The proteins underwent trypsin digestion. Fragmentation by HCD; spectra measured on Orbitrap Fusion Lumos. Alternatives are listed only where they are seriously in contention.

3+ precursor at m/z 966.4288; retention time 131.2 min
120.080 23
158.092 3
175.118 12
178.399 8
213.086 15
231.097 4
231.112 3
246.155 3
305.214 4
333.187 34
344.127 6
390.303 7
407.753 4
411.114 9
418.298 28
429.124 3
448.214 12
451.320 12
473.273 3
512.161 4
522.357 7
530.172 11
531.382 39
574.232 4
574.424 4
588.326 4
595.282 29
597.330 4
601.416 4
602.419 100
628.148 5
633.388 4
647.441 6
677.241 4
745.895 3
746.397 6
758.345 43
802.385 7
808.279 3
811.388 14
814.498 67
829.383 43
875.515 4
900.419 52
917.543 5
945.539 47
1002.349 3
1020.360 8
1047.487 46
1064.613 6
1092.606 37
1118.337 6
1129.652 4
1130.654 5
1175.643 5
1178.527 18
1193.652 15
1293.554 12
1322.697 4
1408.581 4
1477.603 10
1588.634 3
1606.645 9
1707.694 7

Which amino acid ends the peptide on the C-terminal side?
Arginine, i.e. R.

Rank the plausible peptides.
[TMTpro]-LLAPDMFTES[Phospho]DDMFAAYFDSAR
Posterior probability: 99%
Also possible: none close

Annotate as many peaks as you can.
  120.080 immonium F
  158.092 y1-17
  175.118 y1
  213.086 int. PD
  231.097 int. TE
  246.155 y2
  305.214 intact tag
  333.187 y3
  344.127 int. PDM
  390.303 a1
  418.298 b1
  448.214 y4
  531.382 b2
  574.424 a3
  595.282 y5
  602.419 b3
  758.345 y6
  814.498 b5
  829.383 y7
  900.419 y8
  917.543 a6
  945.539 b6
  1047.487 y9
  1064.613 a7
  1092.606 b7
  1175.643 b8-18
  1178.527 y10
  1193.652 b8
  1293.554 y11
  1322.697 b9
  1408.581 y12
  1477.603 y13-98
  1606.645 y14-98
  1707.694 y15-98

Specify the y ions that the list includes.
y1, y2, y3, y4, y5, y6, y7, y8, y9, y10, y11 and y12.

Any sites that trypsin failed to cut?
Count: 0.